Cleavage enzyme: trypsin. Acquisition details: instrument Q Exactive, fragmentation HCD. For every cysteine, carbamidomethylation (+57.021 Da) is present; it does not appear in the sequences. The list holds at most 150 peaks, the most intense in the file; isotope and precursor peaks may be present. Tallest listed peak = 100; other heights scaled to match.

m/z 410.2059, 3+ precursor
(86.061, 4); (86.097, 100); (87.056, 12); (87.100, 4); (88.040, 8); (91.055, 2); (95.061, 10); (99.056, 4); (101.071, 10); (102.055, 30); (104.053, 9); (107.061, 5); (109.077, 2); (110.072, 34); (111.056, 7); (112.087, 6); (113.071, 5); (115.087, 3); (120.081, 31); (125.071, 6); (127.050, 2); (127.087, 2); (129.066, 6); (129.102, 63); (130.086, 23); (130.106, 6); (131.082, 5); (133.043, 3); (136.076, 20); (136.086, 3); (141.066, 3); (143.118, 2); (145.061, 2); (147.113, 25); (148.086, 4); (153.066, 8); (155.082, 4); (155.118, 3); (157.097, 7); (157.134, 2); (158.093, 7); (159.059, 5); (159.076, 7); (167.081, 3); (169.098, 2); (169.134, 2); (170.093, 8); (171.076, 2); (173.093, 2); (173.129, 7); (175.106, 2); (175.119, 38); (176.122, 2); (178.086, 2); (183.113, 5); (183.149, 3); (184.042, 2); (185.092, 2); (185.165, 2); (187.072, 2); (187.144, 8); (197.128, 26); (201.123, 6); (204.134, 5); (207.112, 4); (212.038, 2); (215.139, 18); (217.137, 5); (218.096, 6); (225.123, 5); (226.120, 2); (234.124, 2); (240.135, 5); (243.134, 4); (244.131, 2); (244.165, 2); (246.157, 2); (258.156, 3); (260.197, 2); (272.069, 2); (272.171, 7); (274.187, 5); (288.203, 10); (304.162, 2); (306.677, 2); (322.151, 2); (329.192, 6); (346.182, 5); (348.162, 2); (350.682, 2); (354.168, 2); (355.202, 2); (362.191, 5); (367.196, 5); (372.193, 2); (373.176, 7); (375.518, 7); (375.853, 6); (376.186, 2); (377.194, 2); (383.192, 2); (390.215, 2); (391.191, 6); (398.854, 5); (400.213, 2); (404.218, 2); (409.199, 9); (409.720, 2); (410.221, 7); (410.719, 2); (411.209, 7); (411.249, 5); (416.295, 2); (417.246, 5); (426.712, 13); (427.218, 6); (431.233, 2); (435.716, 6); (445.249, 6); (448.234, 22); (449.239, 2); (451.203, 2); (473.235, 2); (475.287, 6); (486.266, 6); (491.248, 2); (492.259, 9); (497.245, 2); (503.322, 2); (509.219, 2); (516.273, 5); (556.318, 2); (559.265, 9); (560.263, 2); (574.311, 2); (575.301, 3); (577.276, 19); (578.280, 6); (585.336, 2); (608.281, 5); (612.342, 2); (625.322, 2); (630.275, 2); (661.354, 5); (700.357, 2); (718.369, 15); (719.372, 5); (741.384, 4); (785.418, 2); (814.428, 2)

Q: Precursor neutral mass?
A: A neutral mass of 1227.596 Da follows from (m/z − 1.00728) × 3.

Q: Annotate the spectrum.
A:
  86.10 Imm-L/I
  87.06 a1
  87.10 Imm-L/I+i
  101.07 Imm-Q
  102.06 Imm-E
  104.05 Imm-M
  110.07 Imm-H
  129.10 y1-H2O
  130.09 y1-NH3
  130.11 y1-H2O+i
  147.11 y1
  218.10 a2
  260.20 y2
  306.68 y5^2
  362.19 y6-H2O^2
  426.71 y7-H2O^2
  427.22 y7-H2O^2+i
  435.72 y7^2
  475.29 y4
  492.26 y8^2
  612.34 y5
  741.38 y6

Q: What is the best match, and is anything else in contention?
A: NMIEEHSQLK
Match probability: 99%